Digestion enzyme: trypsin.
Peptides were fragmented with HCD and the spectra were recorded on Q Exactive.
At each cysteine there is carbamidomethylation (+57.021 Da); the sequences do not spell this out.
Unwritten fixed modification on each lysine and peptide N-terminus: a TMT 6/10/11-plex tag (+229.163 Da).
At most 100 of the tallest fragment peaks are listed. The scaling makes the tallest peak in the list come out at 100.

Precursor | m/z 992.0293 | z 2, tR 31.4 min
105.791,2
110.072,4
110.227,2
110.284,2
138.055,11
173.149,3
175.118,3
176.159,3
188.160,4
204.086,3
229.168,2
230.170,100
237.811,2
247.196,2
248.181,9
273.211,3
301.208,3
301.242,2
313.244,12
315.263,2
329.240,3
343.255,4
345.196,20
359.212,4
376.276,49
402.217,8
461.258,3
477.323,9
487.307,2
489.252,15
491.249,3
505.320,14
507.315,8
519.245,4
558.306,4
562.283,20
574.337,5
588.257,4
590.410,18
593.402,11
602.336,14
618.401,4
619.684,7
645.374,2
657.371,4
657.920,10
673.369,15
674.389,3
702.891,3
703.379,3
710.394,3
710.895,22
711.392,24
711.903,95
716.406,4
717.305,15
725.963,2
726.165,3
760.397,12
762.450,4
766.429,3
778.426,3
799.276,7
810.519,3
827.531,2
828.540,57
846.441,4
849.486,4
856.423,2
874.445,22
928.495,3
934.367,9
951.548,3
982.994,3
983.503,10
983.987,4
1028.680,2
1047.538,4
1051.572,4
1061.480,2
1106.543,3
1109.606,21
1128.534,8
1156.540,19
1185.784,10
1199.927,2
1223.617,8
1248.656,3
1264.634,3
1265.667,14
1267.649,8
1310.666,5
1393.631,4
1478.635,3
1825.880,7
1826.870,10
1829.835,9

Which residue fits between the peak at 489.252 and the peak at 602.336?
Observed 113.084, residue mass 113.084, matched to leucine or isoleucine (L/I).

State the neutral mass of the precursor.
Take the m/z, subtract 1.00728, multiply what remains by 2, and you get 1982.044 Da.

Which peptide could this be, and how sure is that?
DGSLASNPYSGDLTK (0.99)

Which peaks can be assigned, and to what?
376.276 y1, 477.323 y2, 590.410 y3, 762.450 y5, 849.486 y6, 1109.606 y8, 1310.666 y10, 345.196 b1, 402.217 b2, 489.252 b3, 602.336 b4, 673.369 b5, 760.397 b6, 874.445 b7, 1393.631 b12, 856.423 b7-H2O, 461.258 a3, 574.337 a4, 645.374 a5, 983.503 precursor-NH3++, 230.170 whole tag

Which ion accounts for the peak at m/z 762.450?
m/z 762.450 is identified as y5, representing the last 5 residues (GDLTK), charge 1+.

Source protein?
Ubiquitin-associated protein 2-like (UBAP2L, Q14157), residues 850 to 864.

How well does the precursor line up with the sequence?
Expected m/z 992.0254; deviation +3.9 ppm.

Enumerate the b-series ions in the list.
b1, b2, b3, b4, b5, b6, b7 and b12.